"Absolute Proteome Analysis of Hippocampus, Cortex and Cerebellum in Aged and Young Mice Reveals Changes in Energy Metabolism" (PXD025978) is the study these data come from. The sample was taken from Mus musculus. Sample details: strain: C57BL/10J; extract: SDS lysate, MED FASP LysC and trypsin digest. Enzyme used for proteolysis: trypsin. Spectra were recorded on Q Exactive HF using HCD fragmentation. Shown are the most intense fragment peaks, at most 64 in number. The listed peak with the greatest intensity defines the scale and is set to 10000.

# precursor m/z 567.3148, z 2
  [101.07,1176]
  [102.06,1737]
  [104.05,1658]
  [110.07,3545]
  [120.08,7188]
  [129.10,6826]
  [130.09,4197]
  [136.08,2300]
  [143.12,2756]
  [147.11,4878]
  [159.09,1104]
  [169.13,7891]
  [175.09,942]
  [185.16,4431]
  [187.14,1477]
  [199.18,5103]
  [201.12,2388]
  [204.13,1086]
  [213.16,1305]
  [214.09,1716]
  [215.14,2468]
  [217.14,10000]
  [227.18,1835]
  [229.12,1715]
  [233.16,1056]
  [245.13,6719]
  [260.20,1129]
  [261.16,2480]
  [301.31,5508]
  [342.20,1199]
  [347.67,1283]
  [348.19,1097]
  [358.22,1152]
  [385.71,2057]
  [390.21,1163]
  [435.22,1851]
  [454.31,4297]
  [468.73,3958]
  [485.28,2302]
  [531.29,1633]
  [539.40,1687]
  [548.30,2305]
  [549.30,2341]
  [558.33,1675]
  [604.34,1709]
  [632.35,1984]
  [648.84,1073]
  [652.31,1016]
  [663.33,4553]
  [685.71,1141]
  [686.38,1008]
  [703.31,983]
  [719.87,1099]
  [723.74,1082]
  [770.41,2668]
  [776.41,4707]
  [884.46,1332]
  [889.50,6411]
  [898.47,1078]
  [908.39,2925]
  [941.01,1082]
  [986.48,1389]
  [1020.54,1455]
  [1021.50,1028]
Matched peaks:
ion	m/z
y1	147.11
y2	261.16
y3	348.19
y4	435.22
y5	548.30
y6	663.33
y7	776.41
y8	889.50
y9	1020.54
b2	245.13
b3	358.22
y1-H2O	129.10
y1-NH3	130.09
a2	217.14
internal LLD	342.20
immonium M	104.05
Peptide call: LMLLDLSSNK - 99%
PTMs: none; Formula: C49H88N12O16S; Precursor error: -1.0 ppm; Matched intensity: 37%; Taxon: Mus musculus; Observed mass: 1132.615 Da